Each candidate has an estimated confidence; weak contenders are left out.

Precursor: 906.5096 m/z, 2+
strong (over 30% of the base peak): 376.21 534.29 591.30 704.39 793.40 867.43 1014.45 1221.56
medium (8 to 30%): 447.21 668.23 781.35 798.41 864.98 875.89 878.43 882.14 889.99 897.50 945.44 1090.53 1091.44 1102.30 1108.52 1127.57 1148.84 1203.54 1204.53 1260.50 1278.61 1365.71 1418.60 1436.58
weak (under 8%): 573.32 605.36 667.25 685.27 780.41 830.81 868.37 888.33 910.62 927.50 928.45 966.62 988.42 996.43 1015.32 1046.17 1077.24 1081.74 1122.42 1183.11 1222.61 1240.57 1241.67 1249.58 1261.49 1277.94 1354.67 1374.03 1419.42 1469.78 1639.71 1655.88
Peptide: TAVADNLLFYLGSAK[TMT6plex]
How sure: near certain
Also possible: nothing close
Modified residues: a TMT 6/10/11-plex tag on K15
Molecular formula: C81[13C]4H135N18[15N]O24
Source protein: Laminin subunit alpha-2 (LAMA2, P24043)
Organism: Homo sapiens
Order not shown by the fragments: T1-A4
Annotation:
* 591.30 = y4
* 1014.45 = y7
* 704.39 = y5
* 867.43 = y6
* 1221.56 = b11
* 534.29 = y3
* 376.21 = y1
* 1127.57 = y8
* 1436.58 = b14
* 1278.61 = b12
* 897.50 = precursor-H2O++
* 447.21 = y2
* 1108.52 = b10
* 1418.60 = b14-H2O
* 1365.71 = b13
* 1203.54 = b11-H2O
* 1090.53 = b10-H2O
* 1260.50 = b12-H2O
* 798.41 = b8
* 781.35 = b8-NH3
* 945.44 = b9
* 668.23 = b7-NH3
* 927.50 = b9-H2O
* 780.41 = b8-H2O
* 1015.32 = y7 isotope
* 1240.57 = y9
* 573.32 = y4-H2O
* 685.27 = b7
* 1354.67 = y10
* 667.25 = b7-H2O
* 868.37 = y6 isotope
* 1241.67 = y9 isotope
* 996.43 = y7-H2O
* 1419.42 = b14-H2O isotope
* 1469.78 = y11

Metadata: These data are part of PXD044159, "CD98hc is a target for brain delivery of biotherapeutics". The material is from Homo sapiens. Protease used: trypsin. Spectra were recorded on Orbitrap Fusion using CID fragmentation. The fragment scans are low resolution (about ±0.5 m/z).